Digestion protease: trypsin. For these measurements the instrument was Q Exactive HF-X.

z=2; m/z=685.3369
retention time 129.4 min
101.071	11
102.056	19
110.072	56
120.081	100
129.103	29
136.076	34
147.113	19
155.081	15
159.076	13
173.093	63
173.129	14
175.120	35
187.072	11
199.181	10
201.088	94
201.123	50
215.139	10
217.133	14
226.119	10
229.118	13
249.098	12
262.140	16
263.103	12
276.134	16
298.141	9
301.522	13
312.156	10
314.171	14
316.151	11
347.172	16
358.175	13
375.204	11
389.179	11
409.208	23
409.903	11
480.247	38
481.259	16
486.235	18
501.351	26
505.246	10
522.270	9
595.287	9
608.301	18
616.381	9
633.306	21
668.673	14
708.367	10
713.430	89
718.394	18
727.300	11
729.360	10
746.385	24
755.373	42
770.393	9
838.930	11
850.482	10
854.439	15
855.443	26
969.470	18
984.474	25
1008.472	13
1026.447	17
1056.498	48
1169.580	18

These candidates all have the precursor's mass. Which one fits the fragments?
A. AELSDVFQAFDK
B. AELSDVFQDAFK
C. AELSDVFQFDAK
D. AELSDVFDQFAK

The answer is AELSDVFQAFDK, option A. Match counts for b and y ions: 12 for A, 10 for B, 10 for C and 9 for D.

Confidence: high, 99%
Peak annotations: 101.071 imm. Q | 102.056 imm. E | 120.081 imm. F | 129.103 y(1)-H2O | 147.113 y(1) | 173.093 a(2) | 201.088 b(2) | 262.140 y(2) | 298.141 int. LSD-H2O | 314.171 b(3) | 316.151 int. LSD | 347.172 int. FQA | 375.204 int. VFQ | 409.208 y(3) | 480.247 y(4) | 608.301 y(5) | 755.373 y(6) | 854.439 y(7) | 969.470 y(8) | 1056.498 y(9) | 1169.580 y(10)